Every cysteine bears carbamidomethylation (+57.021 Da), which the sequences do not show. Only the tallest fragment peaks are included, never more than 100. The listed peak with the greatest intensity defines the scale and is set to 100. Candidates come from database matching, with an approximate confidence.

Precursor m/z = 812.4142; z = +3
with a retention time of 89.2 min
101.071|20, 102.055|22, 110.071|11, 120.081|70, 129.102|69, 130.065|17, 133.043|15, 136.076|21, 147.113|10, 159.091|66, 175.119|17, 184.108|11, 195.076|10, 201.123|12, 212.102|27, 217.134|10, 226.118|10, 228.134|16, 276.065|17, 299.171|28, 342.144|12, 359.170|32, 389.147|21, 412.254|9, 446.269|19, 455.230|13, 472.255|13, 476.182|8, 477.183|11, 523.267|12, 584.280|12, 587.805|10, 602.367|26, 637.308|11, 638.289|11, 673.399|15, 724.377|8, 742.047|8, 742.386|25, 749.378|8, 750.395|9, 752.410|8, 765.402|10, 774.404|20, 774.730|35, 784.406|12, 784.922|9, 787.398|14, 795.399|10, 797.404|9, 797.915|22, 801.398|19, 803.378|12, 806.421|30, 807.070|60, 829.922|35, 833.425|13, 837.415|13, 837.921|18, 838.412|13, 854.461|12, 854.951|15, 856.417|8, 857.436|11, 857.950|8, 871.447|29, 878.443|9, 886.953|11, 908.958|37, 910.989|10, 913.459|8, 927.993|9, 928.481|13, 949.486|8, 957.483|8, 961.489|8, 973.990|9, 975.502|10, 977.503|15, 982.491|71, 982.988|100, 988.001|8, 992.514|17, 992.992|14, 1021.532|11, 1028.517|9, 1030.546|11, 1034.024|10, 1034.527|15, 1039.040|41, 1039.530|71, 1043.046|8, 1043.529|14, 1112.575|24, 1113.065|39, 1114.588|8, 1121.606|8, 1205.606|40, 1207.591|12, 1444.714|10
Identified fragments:
* 175.119 = y1 +R
* 523.267 = y4 +QYG
* 637.308 = y5 +N
* 765.402 = y6 +K
* 908.958 = y15²⁺
* 982.491 = y16²⁺ +F
* 1039.040 = y17²⁺ +L
* 1112.575 = y18²⁺ +F
* 742.047 = y18³⁺
* 774.404 = y19³⁺ +P
* 212.102 = b2 +NP
* 359.170 = b3 +F
* 472.255 = b4 +L
* 871.447 = y14-H2O²⁺
* 973.990 = y16-NH3²⁺
* 195.076 = b2-NH3
* 342.144 = b3-NH3
* 455.230 = b4-NH3
* 184.108 = a2
* 806.421 = p-H2O³⁺
* 101.071 = imm Q
* 102.055 = imm E
* 120.081 = imm F
* 136.076 = imm Y
* 982.988 = y16²⁺ 13C
Leading candidate: NPFLFGSNRFETLFKNQYGR
Certainty: 90%
Molecular formula: C113H163N31O30
Theoretical neutral mass: 2434.2182 Da
Precursor mass error: +1.0 ppm
Share of listed intensity explained: 35%
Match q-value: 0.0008
Measured neutral mass: 2434.221 Da

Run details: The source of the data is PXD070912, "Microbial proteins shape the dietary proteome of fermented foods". The sample: material: tempeh; extract: SDS lysate, S-Trap tryptic peptides. Protein digestion was performed with trypsin. The instrument in this experiment was Orbitrap Exploris 480; ions were fragmented by HCD.